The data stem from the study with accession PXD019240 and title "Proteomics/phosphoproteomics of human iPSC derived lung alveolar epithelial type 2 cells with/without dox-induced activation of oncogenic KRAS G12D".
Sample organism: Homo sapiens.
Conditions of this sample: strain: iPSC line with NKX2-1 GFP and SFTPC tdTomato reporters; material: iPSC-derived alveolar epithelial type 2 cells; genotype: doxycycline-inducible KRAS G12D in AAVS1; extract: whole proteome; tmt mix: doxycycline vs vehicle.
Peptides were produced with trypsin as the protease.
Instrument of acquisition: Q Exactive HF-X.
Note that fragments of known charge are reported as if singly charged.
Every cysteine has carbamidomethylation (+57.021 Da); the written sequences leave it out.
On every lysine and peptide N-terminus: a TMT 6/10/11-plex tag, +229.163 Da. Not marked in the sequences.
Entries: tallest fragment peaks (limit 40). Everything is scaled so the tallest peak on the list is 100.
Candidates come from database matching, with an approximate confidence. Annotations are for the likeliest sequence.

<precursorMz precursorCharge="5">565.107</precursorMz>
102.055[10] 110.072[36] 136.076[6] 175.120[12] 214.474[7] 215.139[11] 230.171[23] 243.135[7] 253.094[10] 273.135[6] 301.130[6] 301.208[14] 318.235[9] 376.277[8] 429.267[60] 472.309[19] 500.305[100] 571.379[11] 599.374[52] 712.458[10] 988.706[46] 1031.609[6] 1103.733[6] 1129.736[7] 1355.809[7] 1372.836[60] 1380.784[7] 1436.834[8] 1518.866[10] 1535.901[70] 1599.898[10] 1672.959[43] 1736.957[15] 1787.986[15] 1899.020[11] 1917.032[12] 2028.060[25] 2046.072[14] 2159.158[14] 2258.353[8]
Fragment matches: y1 +R 175.120, y4 +VKK 988.706, y5 +D 1103.733, y8 +GM(ox)E 1436.834, y9 +Y 1599.898, y10 +H 1736.957, b1 +A 301.208, b2 +Q 429.267, b3 +A 500.305, b4 +V 599.374, b5 +L 712.458, y8-CH4SO 1372.836, y9-CH4SO 1535.901, y10-CH4SO 1672.959, y11-CH4SO 1787.986, y12-CH4SO 1917.032, y13-CH4SO 2046.072, y14-CH4SO 2159.158, a3 472.309, a4 571.379, internal-LE-CO 215.139, internal-LE 243.135, internal-DH 253.094, internal-HY-CO 273.135, internal-HY 301.130, imm. E 102.055, imm. H 110.072, imm. Y 136.076, whole tag 230.171
Likeliest peptide: AQAVLEEDHYGM(ox)EDVKKR (confidence 0.99)
Modified residues: oxidation on M12
Chemical formula: C114[13C]12H204N29[15N]3O38S
Matched intensity: 87%
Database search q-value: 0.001
Species: Homo sapiens
Residues the ladder does not order: E6-D8, G11-E13, V15-K17